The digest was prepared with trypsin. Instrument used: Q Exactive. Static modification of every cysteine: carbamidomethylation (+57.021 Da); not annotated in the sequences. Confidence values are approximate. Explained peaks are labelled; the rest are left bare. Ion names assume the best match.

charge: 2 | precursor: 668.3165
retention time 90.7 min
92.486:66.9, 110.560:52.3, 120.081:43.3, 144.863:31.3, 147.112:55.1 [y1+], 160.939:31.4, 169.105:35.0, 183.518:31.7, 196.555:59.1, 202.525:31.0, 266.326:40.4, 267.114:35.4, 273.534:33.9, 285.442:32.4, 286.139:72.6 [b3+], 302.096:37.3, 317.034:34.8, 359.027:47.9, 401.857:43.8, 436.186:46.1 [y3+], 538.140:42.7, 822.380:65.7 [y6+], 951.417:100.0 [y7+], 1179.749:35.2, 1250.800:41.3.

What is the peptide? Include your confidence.
ADVVESWICEK
P(correct): 99%
Runners-up: n/a

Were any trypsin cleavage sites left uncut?
No site was missed.

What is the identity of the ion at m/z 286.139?
m/z 286.139 is due to b3+, that is, the first 3 residues (ADV), charge 1+.

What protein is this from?
Spectrin alpha chain, non-erythrocytic 1 (SPTAN1, A0A671Y1K4), residues 2015 to 2025.